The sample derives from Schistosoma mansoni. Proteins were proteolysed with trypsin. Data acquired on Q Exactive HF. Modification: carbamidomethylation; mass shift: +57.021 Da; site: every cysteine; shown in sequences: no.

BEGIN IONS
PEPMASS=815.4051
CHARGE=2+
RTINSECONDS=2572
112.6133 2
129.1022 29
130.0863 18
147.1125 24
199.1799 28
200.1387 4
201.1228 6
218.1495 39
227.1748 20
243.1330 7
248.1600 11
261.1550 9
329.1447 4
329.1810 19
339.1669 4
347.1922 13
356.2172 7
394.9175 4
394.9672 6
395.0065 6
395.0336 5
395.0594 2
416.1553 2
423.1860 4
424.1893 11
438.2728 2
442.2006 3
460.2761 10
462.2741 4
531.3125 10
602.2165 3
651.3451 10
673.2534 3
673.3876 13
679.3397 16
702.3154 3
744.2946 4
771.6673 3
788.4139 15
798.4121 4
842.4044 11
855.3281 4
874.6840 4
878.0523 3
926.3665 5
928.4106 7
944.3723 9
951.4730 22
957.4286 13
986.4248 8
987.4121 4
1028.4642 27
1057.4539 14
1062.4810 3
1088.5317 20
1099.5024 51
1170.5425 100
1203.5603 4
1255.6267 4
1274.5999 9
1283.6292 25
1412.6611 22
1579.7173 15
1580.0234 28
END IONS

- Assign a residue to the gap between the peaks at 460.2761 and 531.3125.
  For a gap of 71.0364, the match is alanine (A), with residue mass 71.0371.

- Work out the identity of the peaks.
  m/z 147.11: y1 +K
m/z 218.15: y2 +A
m/z 347.19: y3 +E
m/z 460.28: y4 +I
m/z 531.31: y5 +A
m/z 673.39: y7 +AA
m/z 788.41: y8 +D
m/z 951.47: y9 +Y
m/z 1088.53: y10 +H
m/z 1203.56: y11 +D
m/z 1274.60: y12 +A
m/z 227.17: b2 +LL
m/z 356.22: b3 +E
m/z 679.34: b6 +ADH
m/z 842.40: b7 +Y
m/z 957.43: b8 +D
m/z 1028.46: b9 +A
m/z 1099.50: b10 +A
m/z 1170.54: b11 +A
m/z 1283.63: b12 +I
m/z 1412.66: b13 +E
m/z 129.10: y1-H2O
m/z 130.09: y1-NH3
m/z 200.14: y2-H2O
m/z 201.12: y2-NH3
m/z 329.18: y3-H2O
m/z 199.18: a2
m/z 651.35: a6
m/z 1255.63: a12
m/z 243.13: internal LE
m/z 329.14: internal DAAA
m/z 416.16: internal DHY

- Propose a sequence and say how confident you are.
  LLEADHYDAAAIEAK, 99%

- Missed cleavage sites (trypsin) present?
  Zero missed sites.

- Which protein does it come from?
  Spectrin alpha chain (A0A5K4F8H0), residues 1456 to 1470.

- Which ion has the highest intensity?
  Ion b11 is the peak at m/z 1170.5425: the first 11 residues (LLEADHYDAAA), charge 1+.

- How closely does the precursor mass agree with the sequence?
  The calculated value is m/z 815.4096, and the resulting error is -5.5 ppm.